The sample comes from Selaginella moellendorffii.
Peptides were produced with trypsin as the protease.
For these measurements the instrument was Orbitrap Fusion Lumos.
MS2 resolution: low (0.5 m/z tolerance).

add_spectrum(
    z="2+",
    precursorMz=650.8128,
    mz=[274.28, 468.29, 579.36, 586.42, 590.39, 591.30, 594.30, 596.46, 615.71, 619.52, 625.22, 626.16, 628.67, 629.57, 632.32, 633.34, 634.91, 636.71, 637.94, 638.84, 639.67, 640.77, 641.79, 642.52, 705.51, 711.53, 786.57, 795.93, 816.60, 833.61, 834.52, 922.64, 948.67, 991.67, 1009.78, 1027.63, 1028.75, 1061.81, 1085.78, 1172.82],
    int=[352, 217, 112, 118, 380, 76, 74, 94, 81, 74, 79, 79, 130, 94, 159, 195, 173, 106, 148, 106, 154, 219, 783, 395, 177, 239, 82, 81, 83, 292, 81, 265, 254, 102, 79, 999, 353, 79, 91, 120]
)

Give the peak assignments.
- y2 +VR, 274.28
- y6, 590.39
- y7 +D, 705.51
- y8 +Q, 833.61
- y9 +D, 948.67
- y10 +I, 1061.81
- b4, 468.29
- b5 +Q, 596.46
- b6 +D, 711.53
- b10, 1027.63
- y8-NH3, 816.60
- y11-NH3, 1172.82
- b5-NH3, 579.36
- b10-H2O, 1009.78
- prec-H2O++, 641.79
- y6 iso1, 591.30
- y8 iso1, 834.52
- b10 iso1, 1028.75

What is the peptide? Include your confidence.
[-17.0265]-QKIDQDGSGDVR (secure, 99%)

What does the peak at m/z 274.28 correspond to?
At m/z 274.28: y2, corresponding to the last 2 residues (VR), charge 1+.

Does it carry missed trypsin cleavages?
1 (after K2).